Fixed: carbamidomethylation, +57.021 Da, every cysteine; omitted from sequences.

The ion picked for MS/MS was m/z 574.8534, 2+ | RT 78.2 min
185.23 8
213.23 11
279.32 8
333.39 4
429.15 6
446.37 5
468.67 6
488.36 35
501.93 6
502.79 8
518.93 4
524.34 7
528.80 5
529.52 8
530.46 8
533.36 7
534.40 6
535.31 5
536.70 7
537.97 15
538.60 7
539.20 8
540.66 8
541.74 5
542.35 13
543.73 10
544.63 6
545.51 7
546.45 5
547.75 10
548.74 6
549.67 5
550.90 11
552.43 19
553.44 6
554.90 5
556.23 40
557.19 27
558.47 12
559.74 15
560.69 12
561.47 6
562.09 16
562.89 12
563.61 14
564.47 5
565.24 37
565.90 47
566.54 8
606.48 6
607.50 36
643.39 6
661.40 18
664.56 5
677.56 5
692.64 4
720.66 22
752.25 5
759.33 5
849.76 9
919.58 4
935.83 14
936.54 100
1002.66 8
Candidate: VISEILNNIK(+6) [50%]
Neutral mass: 1147.692 Da
Marked peaks:
185.23: a2
213.23: b2
429.15: b4
524.34: b5-H2O
542.35: b5
565.90: precursor-H2O²⁺
607.50: y5
720.66: y6
849.76: y7
919.58: y8-NH3
936.54: y8

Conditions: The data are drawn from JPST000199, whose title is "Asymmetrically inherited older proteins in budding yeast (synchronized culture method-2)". Species sampled: Saccharomyces cerevisiae. Virgin G1 cells cell-surface biotinylated, one synchronized cycle with stable-isotope amino acid labelling of new proteins; mothers and daughters separated; proteins fractionated (24 fractions) and analysed by LC-MS/MS on LTQ Orbitrap. The digest was prepared with trypsin. The measurements were made on LTQ Orbitrap. Expect fragment mass errors of up to 0.5 m/z.